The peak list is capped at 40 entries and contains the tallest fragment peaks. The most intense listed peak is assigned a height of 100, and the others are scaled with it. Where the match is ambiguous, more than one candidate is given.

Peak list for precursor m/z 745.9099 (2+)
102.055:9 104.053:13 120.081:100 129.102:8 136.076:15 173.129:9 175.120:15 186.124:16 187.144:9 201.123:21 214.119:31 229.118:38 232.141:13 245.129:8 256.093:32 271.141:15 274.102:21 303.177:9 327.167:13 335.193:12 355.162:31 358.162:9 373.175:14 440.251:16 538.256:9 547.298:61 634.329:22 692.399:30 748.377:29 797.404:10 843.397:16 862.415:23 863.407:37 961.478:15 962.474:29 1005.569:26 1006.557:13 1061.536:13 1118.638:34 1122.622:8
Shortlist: {"N[+0.9840]GTVIALEPFISTK": "75%"}
Measured neutral mass: 1489.805 Da
Matched peaks: 120.081 (F immonium); 1118.638 (y(10)); 256.093 (b(3)-H2O); 355.162 (b(4)-H2O); 692.399 (y(6)); 1005.569 (y(9)); 274.102 (b(3)); 373.175 (b(4)); 335.193 (y(3)); 102.055 (E immonium); 129.102 (y(1)-H2O)

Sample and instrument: The biological source of the sample is Bacillus subtilis subsp. subtilis str. 168. Sample details: strain: 168. The protease used was trypsin. The experiment used Q Exactive as its mass spectrometer.